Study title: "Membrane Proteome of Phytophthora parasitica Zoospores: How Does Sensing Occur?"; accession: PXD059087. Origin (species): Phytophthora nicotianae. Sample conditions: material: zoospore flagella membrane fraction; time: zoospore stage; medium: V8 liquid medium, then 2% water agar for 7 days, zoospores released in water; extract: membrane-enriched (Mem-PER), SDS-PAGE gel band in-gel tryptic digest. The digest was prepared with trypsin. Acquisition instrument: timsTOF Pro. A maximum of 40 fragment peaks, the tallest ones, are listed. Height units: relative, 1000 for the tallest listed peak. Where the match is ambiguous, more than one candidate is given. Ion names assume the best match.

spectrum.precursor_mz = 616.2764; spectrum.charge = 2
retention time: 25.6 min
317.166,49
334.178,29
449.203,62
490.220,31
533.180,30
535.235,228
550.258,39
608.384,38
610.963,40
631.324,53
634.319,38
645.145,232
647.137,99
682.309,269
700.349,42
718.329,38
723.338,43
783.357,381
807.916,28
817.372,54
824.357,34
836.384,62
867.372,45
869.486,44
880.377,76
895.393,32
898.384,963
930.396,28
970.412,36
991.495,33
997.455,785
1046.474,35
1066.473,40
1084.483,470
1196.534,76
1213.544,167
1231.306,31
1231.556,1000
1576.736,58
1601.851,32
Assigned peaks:
p	1231.556
y8	898.384
y9	997.455
y10	1084.483
y7	783.357
y6	682.309
y5	535.235
y8-H2O	880.377
b4	449.203
y10-H2O	1066.473
b5	550.258
b9	970.412
y9-H2O++	490.220
b3	334.178
Interpretation: FSVDTFTGDDK
Conf.: near certain, 99%
Close rivals: n/a
Modified residues: none; Chemical formula: C54H78N12O21; Theoretical neutral mass: 1230.5404 Da; Precursor error: -1.8 ppm; Measured neutral mass: 1230.538 Da; Order taken from the database: T7-D9, D10-K11